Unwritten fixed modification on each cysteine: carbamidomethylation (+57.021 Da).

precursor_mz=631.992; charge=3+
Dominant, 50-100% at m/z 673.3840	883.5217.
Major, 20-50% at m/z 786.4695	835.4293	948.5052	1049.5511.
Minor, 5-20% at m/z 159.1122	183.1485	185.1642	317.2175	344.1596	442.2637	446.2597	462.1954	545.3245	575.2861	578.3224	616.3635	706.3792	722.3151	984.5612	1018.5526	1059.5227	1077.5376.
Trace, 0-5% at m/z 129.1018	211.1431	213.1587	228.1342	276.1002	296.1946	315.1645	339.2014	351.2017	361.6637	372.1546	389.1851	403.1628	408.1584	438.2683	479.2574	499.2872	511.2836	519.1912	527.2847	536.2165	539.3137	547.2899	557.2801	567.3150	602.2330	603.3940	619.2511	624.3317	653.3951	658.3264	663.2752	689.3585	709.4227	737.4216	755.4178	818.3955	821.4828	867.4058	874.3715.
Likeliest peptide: SVQM[Oxidation]IM[Oxidation]TSTPIGAVEGLK, 0.99
Chemical formula: C80H140N20O28S2 | Calculated monoisotopic mass: 1892.9587 Da | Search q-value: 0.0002 | Precursor neutral mass: 1892.954 Da
Peaks accounted for: 883.5217 [y9+], 673.3840 [y7+], 786.4695 [y8+], 984.5612 [y10+], 442.2637 [y9++], 575.2861 [b5+], 446.2597 [y4+], 462.1954 [b4+], 159.1122 [y3++], 545.3245 [y5+], 616.3635 [y6+], 183.1485 [int(PI-CO)], 317.2175 [y3+], 722.3151 [b6+], 339.2014 [int(PIGA)], 567.3150 [int(PIGAVE)], 438.2683 [int(PIGAV)], 536.2165 [int(QM[Oxidation]IM[Oxidation])], 315.1645 [b3+], 129.1018 [y1-H2O+], 547.2899 [a5+], 557.2801 [b5-H2O+], 211.1431 [int(PI)], 276.1002 [int(QM[Oxidation])], 389.1851 [int(QM[Oxidation]I)], 408.1584 [int(M[Oxidation]IM[Oxidation])], 228.1342 [int(VQ)], 511.2836 [b5-CH4SO+]

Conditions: organism=Polytomella sp. SAG 198.80. Recorded for this sample: strain: SAG 198.80; material: cells; medium: HBP medium with butyrate (1 gC/L); time: exponential growth phase. The digest was prepared with trypsin. Acquired on Q Exactive HF.